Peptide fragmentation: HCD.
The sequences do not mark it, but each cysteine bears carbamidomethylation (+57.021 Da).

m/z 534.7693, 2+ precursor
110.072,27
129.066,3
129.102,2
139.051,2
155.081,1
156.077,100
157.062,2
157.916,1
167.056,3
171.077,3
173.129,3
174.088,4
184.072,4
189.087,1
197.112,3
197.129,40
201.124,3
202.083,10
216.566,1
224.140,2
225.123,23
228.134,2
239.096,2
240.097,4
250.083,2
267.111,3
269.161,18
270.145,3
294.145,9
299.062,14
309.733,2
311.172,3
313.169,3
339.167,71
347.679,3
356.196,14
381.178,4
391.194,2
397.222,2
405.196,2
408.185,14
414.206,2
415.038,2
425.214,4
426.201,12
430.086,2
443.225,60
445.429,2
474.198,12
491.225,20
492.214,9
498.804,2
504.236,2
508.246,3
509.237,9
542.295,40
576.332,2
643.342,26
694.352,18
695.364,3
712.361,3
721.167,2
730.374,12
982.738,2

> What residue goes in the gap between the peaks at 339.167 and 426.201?
The observed gap, 87.034, agrees with the residue mass of serine (S), 87.032.

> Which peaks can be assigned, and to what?
* 156.077 = y1 +H
* 269.161 = y2 +L
* 356.196 = y3 +S
* 443.225 = y4 +S
* 542.295 = y5 +V
* 643.342 = y6 +T
* 730.374 = y7 +S
* 225.123 = b2 +(pyro)-QL
* 339.167 = b3 +N
* 426.201 = b4 +S
* 425.214 = y4-H2O
* 313.169 = y6-H2O++
* 712.361 = y7-H2O
* 408.185 = b4-H2O
* 509.237 = b5-H2O
* 197.129 = a2
* 311.172 = a3
* 171.077 = int. ST-H2O
* 173.129 = int. TV-CO
* 174.088 = int. NS-CO
* 184.072 = int. NS-H2O
* 189.087 = int. ST
* 201.124 = int. TV
* 202.083 = int. NS
* 228.134 = int. LN
* 110.072 = H immonium

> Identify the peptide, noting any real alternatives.
(pyro)-QLNSTVSSLH, probability 99%

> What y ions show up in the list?
y1, y2, y3, y4, y5, y6 and y7.

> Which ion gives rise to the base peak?
m/z 156.077 represents y1, namely the last residue (H), charge 1+.